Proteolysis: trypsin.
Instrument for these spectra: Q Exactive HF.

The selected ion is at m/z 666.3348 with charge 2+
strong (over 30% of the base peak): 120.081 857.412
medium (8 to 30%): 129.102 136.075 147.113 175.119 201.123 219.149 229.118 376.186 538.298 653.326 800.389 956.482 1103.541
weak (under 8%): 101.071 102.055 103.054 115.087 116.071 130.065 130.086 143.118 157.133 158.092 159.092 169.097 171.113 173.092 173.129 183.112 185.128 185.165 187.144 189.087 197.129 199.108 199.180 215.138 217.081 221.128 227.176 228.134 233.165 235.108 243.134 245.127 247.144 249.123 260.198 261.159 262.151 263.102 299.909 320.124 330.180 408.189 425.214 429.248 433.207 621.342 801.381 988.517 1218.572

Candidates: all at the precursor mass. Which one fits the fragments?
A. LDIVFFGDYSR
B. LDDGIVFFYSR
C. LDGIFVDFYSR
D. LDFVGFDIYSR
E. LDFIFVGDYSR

Candidate D, LDFVGFDIYSR. How many b and y ions match? 6 for A, 7 for B, 6 for C, 12 for D and 8 for E.

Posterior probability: 99%
Explained peaks: 120.081 is F immonium, 136.075 is Y immonium, 158.092 is y1-NH3, 175.119 is y1, 201.123 is a2, 219.149 is int(FV-CO), 229.118 is b2, 235.108 is int(DF-CO), 245.127 is y2-NH3, 247.144 is int(FV), 262.151 is y2, 263.102 is int(DF), 320.124 is int(GFD), 376.186 is b3, 408.189 is y3-NH3, 425.214 is y3, 433.207 is int(GFDI), 538.298 is y4, 653.326 is y5, 800.389 is y6, 857.412 is y7, 956.482 is y8, 1103.541 is y9, 1218.572 is y10